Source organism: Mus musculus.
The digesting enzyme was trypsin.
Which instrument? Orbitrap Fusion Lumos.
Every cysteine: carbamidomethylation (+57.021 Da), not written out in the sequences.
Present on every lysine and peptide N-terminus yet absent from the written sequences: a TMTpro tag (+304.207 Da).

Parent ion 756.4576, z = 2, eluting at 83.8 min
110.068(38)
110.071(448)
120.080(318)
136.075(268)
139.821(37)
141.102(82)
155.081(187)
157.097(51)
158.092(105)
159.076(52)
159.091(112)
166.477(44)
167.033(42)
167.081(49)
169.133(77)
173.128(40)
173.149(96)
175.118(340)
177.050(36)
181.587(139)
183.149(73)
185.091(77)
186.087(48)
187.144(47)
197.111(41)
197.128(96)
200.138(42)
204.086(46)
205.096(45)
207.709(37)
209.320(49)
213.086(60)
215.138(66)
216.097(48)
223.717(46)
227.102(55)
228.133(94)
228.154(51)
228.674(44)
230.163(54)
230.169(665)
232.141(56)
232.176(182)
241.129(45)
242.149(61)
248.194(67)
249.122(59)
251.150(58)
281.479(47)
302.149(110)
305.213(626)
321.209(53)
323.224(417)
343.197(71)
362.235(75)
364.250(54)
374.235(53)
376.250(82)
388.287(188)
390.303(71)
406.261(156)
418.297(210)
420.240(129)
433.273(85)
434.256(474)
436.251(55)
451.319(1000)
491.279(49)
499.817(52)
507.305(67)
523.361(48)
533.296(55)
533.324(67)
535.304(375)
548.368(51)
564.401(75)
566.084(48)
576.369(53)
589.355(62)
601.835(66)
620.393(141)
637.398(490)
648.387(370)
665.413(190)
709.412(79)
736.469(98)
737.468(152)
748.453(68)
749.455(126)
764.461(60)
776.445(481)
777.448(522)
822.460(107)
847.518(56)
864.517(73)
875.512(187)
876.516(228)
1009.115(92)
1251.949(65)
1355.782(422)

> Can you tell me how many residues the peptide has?
Number of residues: 7.

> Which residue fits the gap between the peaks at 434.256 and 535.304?
With a residue mass of 101.048, threonine (T) matches the gap of 101.048.

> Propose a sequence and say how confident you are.
1. ETLQVWK [99%]

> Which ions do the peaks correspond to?
159.091 -> imm W | 305.213 -> whole tag | 343.197 -> TLQ internal | 406.261 -> a1 | 434.256 -> b1 | 451.319 -> y1 | 507.305 -> a2 | 535.304 -> b2 | 620.393 -> a3 | 637.398 -> y2 | 648.387 -> b3 | 736.469 -> y3 | 748.453 -> a4 | 776.445 -> b4 | 847.518 -> a5 | 864.517 -> y4 | 875.512 -> b5